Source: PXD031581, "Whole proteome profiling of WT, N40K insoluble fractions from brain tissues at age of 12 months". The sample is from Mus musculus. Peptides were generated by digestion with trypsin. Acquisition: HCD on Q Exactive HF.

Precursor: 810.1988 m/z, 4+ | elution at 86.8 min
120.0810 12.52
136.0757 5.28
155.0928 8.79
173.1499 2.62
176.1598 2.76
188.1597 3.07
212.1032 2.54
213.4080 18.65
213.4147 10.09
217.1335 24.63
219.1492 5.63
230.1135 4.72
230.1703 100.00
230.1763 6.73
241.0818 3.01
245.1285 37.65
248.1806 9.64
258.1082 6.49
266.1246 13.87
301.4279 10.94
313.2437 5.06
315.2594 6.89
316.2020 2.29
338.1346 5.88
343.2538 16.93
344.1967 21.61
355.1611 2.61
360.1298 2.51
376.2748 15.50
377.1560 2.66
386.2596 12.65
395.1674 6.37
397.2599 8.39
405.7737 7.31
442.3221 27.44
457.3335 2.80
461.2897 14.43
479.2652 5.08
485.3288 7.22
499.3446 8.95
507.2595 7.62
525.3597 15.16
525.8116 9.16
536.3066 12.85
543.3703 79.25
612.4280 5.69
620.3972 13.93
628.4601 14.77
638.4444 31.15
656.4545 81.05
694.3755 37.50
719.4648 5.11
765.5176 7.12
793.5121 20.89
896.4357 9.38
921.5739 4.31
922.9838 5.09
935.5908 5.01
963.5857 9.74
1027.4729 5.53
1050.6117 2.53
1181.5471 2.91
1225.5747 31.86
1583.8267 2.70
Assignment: (tmt)-IVTIHQEPFVYVK(tmt)PTMSDGTC(cam)K(tmt)
Confidence: 99%
Modifications: a TMT 6/10/11-plex tag on the N-terminus, a TMT 6/10/11-plex tag on K13, carbamidomethylation on C21 and a TMT 6/10/11-plex tag on K22 | Mass error: +3.5 ppm | Explained intensity: 82% | From protein: Glutamate receptor ionotropic, NMDA 1 (Grin1, P35438) | Neutral mass: 3236.766 Da | Residues the ladder does not order: P8-V10, Y11-K13, P14-T15, S17-D18, G19-T20
Assigned peaks: 230.1703 -> whole tag; 656.4545 -> b4; 543.3703 -> b3; 245.1285 -> internal-PF; 694.3755 -> y4; 1225.5747 -> y9; 638.4444 -> b4-H2O; 442.3221 -> b2; 217.1335 -> internal-PF-CO; 344.1967 -> internal-PFV; 793.5121 -> b5; 343.2538 -> b1; 376.2748 -> y1; 525.3597 -> b3-H2O; 628.4601 -> a4; 461.2897 -> b6++; 620.3972 -> internal-YVK(tmt); 266.1246 -> internal-HQ; 536.3066 -> y2; 120.0810 -> F immonium; 963.5857 -> internal-PFVYVK(tmt); 896.4357 -> y6; 525.8116 -> b7++; 397.2599 -> b5++; 507.2595 -> internal-PFVY; 765.5176 -> a5; 315.2594 -> a1; 258.1082 -> internal-QE; 395.1674 -> internal-HQE; 1027.4729 -> y7; 136.0757 -> Y immonium; 719.4648 -> internal-VYVK(tmt); 922.9838 -> y12++; 230.1135 -> internal-QE-CO; 921.5739 -> b6; 457.3335 -> internal-VK(tmt); 377.1560 -> internal-HQE-H2O; 355.1611 -> internal-QEP; 1050.6117 -> b7